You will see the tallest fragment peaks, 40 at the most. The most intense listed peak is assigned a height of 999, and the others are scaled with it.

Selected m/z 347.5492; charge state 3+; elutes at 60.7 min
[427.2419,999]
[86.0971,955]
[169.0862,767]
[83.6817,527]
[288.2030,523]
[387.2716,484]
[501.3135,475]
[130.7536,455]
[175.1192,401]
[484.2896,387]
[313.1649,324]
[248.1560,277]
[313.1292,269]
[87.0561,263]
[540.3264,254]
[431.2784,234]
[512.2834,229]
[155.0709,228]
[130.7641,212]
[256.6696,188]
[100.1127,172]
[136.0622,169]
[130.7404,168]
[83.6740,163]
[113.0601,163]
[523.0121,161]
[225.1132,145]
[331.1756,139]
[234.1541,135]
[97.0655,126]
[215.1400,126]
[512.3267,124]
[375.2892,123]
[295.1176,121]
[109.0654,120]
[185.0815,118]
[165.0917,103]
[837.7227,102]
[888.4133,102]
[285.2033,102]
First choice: GRVNLNVLR
Estimated confidence: high
Chemical formula: C44H81N17O12
Calculated mass: 1039.6251 Da
Mass error: +0.7 ppm
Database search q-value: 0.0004
From protein: Vacuolar protein sorting-associated protein 33A (VPS33A, Q96AX1)
Taxon: Homo sapiens
Neutral mass: 1039.626 Da
Fragment matches:
[427.2419,999] [b4+]
[86.0971,955] [immonium L/I]
[169.0862,767] [?]
[83.6817,527] [?]
[288.2030,523] [y2+]
[387.2716,484] [y3+]
[501.3135,475] [y4+]
[130.7536,455] [?]
[175.1192,401] [y1+]
[484.2896,387] [y4-NH3+]
[313.1649,324] [?]
[248.1560,277] [?]
[313.1292,269] [?]
[87.0561,263] [immonium N]
[540.3264,254] [b5+]
[431.2784,234] [?]
[512.2834,229] [?]
[155.0709,228] [?]
[130.7641,212] [?]
[256.6696,188] [?]
[100.1127,172] [?]
[136.0622,169] [?]
[130.7404,168] [?]
[83.6740,163] [?]
[113.0601,163] [?]
[523.0121,161] [?]
[225.1132,145] [?]
[331.1756,139] [?]
[234.1541,135] [?]
[97.0655,126] [?]
[215.1400,126] [?]
[512.3267,124] [?]
[375.2892,123] [?]
[295.1176,121] [?]
[109.0654,120] [?]
[185.0815,118] [?]
[165.0917,103] [?]
[837.7227,102] [?]
[888.4133,102] [?]
[285.2033,102] [a3+]

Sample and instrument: Source species: Homo sapiens. Sample conditions: material: xenograft tumor from NSG mouse; clinical group: acute myeloid leukemia; extract: MHC class I peptides. The peptides under study were measured in the absence of a protease digestion step. Instrument = Q Exactive HF.